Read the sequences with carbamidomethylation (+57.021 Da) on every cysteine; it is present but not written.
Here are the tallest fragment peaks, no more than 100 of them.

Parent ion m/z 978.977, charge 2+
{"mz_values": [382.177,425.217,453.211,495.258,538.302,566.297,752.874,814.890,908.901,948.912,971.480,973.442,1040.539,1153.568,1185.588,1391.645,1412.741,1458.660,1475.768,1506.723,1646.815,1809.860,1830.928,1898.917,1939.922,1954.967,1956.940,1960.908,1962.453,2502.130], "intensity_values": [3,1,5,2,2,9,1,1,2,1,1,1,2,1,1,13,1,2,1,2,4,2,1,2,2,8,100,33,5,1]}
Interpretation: FYAALPGQQHCYFLNK 90%
Monoisotopic mass: 1955.9352 Da | Matched intensity: 66% | Cleavages seen: 5 of 15 | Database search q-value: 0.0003
Annotation: b3 = 382.18 | a4 = 425.22 | b4 = 453.21 | a5 = 538.30 | b5 = 566.30 | y12++ = 752.87 | y11 = 1391.65 | y14 = 1646.82 | y15 = 1809.86 | p = 1956.94

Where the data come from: The origin of the sample is Mus musculus. The sample: treatment: proximity-dependent biotinylation of Lima1 interactors; extract: anti-biotin antibody enrichment of biotinylated peptides. Proteins were digested with trypsin. Acquisition instrument: timsTOF Pro. The software merged each recognised isotope cluster into one peak at charge 1.